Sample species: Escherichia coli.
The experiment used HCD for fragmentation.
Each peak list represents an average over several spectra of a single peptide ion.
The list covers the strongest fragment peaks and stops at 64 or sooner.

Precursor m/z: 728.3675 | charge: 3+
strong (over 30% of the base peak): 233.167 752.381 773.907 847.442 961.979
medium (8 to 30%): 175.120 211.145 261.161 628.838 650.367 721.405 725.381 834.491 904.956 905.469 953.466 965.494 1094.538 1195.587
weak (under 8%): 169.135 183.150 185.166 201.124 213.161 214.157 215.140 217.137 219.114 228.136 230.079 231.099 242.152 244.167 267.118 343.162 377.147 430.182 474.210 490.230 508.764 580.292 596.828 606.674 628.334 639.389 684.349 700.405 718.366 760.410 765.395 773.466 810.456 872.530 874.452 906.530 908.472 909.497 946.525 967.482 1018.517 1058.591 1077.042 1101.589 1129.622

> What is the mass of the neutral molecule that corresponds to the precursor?
Take the m/z, subtract 1.00728, multiply what remains by 3, and you get 2182.081 Da.

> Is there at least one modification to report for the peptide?
Modifications to report: none.

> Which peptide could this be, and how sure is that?
FLNDFPGAETIRLEQNYR
Confidence: 99%

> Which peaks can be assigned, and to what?
773.907 -> y13++; 233.167 -> a2; 961.979 -> y16++; 847.442 -> y14++; 261.161 -> b2; 904.956 -> y15++; 905.469 -> y15++ M+1; 175.120 -> y1; 953.466 -> y16-NH3++; 725.381 -> y12++; 765.395 -> y13-NH3++; 230.079 -> int(ND); 377.147 -> int(NDF); 490.230 -> b4; 228.136 -> int(LN); 1018.517 -> y17++; 580.292 -> y4; 343.162 -> int(LND); 231.099 -> int(ET); 596.828 -> y9++; 215.140 -> int(TI)

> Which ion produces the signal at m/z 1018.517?
The ion at m/z 1018.517 is y17++, corresponding to the last 17 residues (LNDFPGAETIRLEQNYR), charge 2+.

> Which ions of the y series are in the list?
y1, y4, y9, y12, y13, y14, y15, y16 and y17.

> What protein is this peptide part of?
DNA helicase II (uvrD, P03018), residues 267 to 284.

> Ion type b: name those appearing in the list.
b2 and b4.